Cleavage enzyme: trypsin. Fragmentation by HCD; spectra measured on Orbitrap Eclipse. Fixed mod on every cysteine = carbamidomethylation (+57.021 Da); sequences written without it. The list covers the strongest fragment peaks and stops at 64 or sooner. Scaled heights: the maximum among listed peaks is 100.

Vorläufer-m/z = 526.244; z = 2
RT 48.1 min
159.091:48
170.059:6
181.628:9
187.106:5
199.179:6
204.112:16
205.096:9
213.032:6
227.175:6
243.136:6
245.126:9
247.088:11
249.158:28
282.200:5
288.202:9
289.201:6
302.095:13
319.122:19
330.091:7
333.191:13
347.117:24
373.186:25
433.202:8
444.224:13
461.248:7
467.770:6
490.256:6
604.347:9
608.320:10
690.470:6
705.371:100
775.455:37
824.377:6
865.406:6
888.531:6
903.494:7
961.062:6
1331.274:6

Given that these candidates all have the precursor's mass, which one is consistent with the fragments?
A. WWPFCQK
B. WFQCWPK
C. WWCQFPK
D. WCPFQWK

D, which is WCPFQWK. Matched b and y ions per candidate: 2 for A, 2 for B, 2 for C and 7 for D.

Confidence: almost certain
Fragment matches: 159.091 -> W immonium, 245.126 -> int PF, 319.122 -> a2, 333.191 -> y2, 347.117 -> b2, 373.186 -> int PFQ, 433.202 -> y6 2+, 444.224 -> y3-NH3, 461.248 -> y3, 608.320 -> y4, 705.371 -> y5, 865.406 -> y6